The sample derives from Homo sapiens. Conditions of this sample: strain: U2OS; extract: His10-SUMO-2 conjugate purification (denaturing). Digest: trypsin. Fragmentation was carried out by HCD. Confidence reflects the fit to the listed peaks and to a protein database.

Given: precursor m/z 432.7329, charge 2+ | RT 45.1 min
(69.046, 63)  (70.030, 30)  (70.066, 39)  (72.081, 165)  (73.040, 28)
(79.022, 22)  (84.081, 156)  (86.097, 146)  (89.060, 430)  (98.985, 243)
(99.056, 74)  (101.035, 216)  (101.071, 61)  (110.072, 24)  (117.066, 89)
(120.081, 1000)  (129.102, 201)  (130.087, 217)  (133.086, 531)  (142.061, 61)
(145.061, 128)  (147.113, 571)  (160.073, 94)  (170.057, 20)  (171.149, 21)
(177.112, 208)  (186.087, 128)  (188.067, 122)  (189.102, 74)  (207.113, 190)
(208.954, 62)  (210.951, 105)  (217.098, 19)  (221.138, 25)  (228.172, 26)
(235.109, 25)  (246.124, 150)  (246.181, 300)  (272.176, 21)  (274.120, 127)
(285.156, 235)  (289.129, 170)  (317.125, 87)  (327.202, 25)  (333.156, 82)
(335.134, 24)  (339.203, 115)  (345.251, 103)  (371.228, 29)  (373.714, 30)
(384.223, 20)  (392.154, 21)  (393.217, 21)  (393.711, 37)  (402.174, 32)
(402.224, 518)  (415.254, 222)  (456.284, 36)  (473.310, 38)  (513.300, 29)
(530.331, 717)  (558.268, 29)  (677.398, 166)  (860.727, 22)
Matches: {"(carb)-GSFGQVVK": "99%"}
Modifications: carbamylation on the N-terminus
Precursor mass error: +1.3 ppm
Intensity explained: 58%
Bond coverage: 7 of 7
Residues the ladder does not order: none
Assignments: 147.113 is y1 +K; 246.181 is y2 +V; 345.251 is y3 +V; 473.310 is y4 +Q; 530.331 is y5 +G; 677.398 is y6 +F; 339.203 is y6(2+); 101.035 is b1 +(carb)-G; 188.067 is b2 +S; 335.134 is b3 +F; 392.154 is b4 +G; 129.102 is y1-18; 130.087 is y1-17; 228.172 is y2-18; 456.284 is y4-17; 513.300 is y5-17; 373.714 is y7-18(2+); 170.057 is b2-18; 317.125 is b3-18; 73.040 is a1; 160.073 is a2; 186.087 is int GQ; 207.113 is int SF-28; 217.098 is int SF-18; 235.109 is int SF; 285.156 is int GQV; 327.202 is int QVV; 333.156 is int FGQ; 384.223 is int GQVV; 72.081 is imm V; 84.081 is imm K-17; 101.071 is imm Q; 120.081 is imm F